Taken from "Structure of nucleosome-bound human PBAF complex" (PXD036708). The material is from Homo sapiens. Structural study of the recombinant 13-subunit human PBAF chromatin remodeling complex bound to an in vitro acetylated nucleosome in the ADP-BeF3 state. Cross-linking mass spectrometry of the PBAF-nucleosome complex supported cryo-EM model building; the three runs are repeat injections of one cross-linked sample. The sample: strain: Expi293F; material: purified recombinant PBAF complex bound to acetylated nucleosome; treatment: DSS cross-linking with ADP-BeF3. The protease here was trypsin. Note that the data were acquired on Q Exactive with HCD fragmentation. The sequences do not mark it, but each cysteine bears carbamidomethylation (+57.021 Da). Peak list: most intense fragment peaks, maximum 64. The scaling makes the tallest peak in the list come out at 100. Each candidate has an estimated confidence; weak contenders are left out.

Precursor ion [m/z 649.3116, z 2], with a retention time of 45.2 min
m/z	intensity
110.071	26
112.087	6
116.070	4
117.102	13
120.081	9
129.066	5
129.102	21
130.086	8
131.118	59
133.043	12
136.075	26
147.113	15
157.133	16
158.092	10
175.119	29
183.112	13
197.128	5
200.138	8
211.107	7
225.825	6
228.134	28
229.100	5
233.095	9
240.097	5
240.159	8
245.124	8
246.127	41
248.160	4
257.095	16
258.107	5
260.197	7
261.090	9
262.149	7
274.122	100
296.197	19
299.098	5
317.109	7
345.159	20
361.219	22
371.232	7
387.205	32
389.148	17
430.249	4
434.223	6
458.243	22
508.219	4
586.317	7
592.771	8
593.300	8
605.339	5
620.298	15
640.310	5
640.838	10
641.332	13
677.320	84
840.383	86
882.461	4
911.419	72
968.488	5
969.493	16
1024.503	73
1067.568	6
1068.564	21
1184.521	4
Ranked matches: {"LCLAYGGSDVSR": 0.99}
Modified residues: only the fixed ones
Monoisotopic mass: 1296.6132 Da
Bonds covered: 9 of 11
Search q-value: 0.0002
Protein: Actin-related protein 8 (ACTR8, Q9H981)
Neutral mass: 1296.609 Da
Residues the ladder does not order: G7-D9
Peak annotations: 112.09 [Imm-R-NH3]; 133.04 [Imm-C(cam)]; 136.08 [Imm-Y]; 158.09 [y1-NH3]; 175.12 [y1]; 245.12 [y2-NH3]; 246.13 [a2]; 262.15 [y2]; 274.12 [b2]; 317.11 [internal-GGSD]; 345.16 [internal-CLA]; 361.22 [y3]; 387.21 [b3]; 430.25 [a4]; 458.24 [b4]; 508.22 [internal-CLAY]; 592.77 [y11++]; 620.30 [y6]; 640.31 [precursor-H2O++]; 677.32 [y7]; 840.38 [y8]; 911.42 [y9]; 1024.50 [y10]